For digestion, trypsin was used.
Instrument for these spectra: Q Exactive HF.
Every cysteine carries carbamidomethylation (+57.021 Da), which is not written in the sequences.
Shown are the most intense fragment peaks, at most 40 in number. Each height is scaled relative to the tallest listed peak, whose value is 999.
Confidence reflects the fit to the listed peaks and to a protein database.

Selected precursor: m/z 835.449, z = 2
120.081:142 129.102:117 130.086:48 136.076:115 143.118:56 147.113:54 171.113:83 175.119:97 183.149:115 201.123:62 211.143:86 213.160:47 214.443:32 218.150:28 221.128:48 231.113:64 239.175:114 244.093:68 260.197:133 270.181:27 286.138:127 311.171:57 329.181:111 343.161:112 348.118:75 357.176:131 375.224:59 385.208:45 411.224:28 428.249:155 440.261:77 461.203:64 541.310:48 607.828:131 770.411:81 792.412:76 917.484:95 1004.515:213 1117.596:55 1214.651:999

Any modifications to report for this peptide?
No, none.

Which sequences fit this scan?
  VADGLPLSFTQTPAPR [99%]

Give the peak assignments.
120.08 Imm-F; 143.12 a2+; 171.11 b2+; 175.12 y1+; 183.15 internal LP-CO; 201.12 internal LS; 211.14 internal LP; 244.09 internal ADG; 286.14 b3+; 343.16 b4+; 357.18 internal ADGL; 440.26 y4+; 541.31 y5+; 607.83 y11++; 770.41 y7+; 917.48 y8+; 1004.52 y9+; 1117.60 y10+; 1214.65 y11+

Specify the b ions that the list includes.
b2, b3 and b4.

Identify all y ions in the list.
y1, y4, y5, y7, y8, y9, y10 and y11.

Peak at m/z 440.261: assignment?
m/z 440.261 is y4+: the last 4 residues (PAPR), charge 1+.